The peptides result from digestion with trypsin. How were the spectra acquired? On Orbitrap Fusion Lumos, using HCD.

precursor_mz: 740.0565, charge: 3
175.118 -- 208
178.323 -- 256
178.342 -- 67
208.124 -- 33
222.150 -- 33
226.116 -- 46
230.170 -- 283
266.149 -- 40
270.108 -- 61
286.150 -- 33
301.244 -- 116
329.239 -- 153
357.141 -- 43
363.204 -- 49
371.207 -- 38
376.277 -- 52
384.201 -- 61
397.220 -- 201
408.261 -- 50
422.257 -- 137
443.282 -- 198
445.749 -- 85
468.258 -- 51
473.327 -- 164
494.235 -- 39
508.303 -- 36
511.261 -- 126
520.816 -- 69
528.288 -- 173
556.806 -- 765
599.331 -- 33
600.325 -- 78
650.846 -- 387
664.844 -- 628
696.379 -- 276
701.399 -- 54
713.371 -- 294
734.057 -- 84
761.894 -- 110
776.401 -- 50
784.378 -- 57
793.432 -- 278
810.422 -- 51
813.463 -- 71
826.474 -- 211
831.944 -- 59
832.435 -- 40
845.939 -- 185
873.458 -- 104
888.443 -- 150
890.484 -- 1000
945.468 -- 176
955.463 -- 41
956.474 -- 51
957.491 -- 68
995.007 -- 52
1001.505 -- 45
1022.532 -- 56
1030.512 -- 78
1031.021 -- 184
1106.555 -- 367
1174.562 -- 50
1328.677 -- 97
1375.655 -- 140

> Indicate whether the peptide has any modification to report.
Yes, a TMT 6/10/11-plex tag on the N-terminus.

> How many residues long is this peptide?
Residue count: 19.

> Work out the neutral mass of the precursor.
2217.148 Da, calculated as (m/z − 1.00728) × 3.

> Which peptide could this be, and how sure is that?
(+229.16)-VNPFRPGDSEPPPAPGAQR, 0.99

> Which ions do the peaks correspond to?
175.118 y1 | 528.288 y5 | 599.331 y6 | 696.379 y7 | 793.432 y8 | 397.220 y8(2+) | 890.484 y9 | 445.749 y9(2+) | 1106.555 y11 | 1375.655 y14 | 888.443 y17(2+) | 945.468 y18(2+) | 329.239 b1 | 443.282 b2 | 422.257 b5(2+) | 556.806 b8(2+) | 600.325 b9(2+) | 1328.677 b10 | 664.844 b10(2+) | 713.371 b11(2+) | 761.894 b12(2+) | 810.422 b13(2+) | 845.939 b14(2+) | 1022.532 b18(2+) | 286.150 y2-17 | 511.261 y5-17 | 776.401 y8-17 | 873.458 y9-17 | 1001.505 y10-18 | 826.474 b5-17 | 301.244 a1 | 734.057 p-18(3+) | 226.116 internal-APG | 266.149 internal-PPA | 270.108 internal-PGD | 357.141 internal-PGDS | 363.204 internal-PPPA | 230.170 tag ion

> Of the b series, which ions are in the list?
b1, b2, b5, b8, b9, b10, b11, b12, b13, b14 and b18.

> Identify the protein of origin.
Zyxin (ZYX, Q15942), residues 36 to 54.

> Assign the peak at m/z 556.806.
Ion b8(2+) is the peak at m/z 556.806: the first 8 residues (VNPFRPGD), charge 2+.